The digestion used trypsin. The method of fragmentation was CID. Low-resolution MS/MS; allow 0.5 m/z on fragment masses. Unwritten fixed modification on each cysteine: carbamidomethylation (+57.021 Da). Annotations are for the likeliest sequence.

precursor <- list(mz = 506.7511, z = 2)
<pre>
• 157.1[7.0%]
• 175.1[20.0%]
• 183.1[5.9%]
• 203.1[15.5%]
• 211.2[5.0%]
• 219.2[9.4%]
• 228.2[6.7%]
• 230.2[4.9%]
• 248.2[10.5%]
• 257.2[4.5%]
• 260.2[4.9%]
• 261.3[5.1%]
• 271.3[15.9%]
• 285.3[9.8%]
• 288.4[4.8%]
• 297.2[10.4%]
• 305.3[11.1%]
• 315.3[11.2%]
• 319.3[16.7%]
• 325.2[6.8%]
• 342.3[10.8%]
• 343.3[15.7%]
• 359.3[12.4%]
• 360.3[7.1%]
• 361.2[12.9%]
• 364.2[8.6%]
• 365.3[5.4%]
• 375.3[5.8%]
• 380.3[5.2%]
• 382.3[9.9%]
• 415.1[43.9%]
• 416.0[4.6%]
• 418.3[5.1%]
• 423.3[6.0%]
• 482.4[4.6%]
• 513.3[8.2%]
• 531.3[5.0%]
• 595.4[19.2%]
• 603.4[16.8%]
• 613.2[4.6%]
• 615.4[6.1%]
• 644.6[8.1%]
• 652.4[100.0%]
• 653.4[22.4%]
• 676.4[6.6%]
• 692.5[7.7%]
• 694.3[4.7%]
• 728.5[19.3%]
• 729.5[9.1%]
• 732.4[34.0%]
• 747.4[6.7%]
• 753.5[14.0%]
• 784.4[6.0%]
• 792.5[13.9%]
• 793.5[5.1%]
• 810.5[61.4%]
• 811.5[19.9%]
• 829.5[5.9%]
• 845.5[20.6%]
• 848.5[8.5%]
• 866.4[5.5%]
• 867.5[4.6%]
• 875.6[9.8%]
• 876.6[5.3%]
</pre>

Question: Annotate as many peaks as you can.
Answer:
a2	175.1
b2	203.1
y2-H2O	230.2
y2	248.2
b3	260.2
y3	319.3
b4-H2O	343.3
b4	361.2
b5	418.3
y4	482.4
b6-H2O	513.3
b6	531.3
y5	595.4
y6	652.4
y6 iso1	653.4
b7-H2O	676.4
b7	694.3
b8-H2O	747.4
y7	753.5
y8-H2O	792.5
y8	810.5
y8 iso1	811.5
b9-H2O	848.5
b9	866.4

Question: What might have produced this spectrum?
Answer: SDGTGLYATK
Match probability: 99%

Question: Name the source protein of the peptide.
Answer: Arginine--tRNA ligase (argS, Q6MLI2, Bdellovibrio bacteriovorus), residues 312 to 321.

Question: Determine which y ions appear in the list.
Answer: y2, y3, y4, y5, y6, y7 and y8.

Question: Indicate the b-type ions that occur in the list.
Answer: b2, b3, b4, b5, b6, b7 and b9.

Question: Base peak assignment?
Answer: Peak at m/z 652.4, assigned y6: the last 6 residues (GLYATK), charge 1+.